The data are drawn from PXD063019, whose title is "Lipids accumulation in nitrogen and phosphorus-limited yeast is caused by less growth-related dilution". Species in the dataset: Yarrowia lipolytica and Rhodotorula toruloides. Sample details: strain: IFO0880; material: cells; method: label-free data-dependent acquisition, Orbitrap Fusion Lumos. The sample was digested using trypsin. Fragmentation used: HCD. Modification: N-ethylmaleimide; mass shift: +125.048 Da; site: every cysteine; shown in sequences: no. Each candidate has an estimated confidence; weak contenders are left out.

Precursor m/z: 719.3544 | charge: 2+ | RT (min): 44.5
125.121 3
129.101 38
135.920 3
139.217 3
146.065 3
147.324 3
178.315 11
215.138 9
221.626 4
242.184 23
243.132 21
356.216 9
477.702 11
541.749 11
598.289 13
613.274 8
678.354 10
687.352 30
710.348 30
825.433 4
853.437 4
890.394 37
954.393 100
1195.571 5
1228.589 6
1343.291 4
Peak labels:
y5 613.274
y8 +PED 954.393
y8²⁺ 477.702
y9²⁺ +K 541.749
y10 +L 1195.571
y10²⁺ 598.289
b2 +EI 243.132
b3 +L 356.216
b7 825.433
y8-CH4SO 890.394
a2 215.138
precursor-CH4SO²⁺ 687.352
precursor-H2O²⁺ 710.348
internal LK 242.184
Hits:
* EILKPEDFGM[Oxidation]SR (very likely)
Chemical formula: C62H100N16O21S | Calculated mass: 1436.6970 Da | Cleavage: one end was not made by the enzyme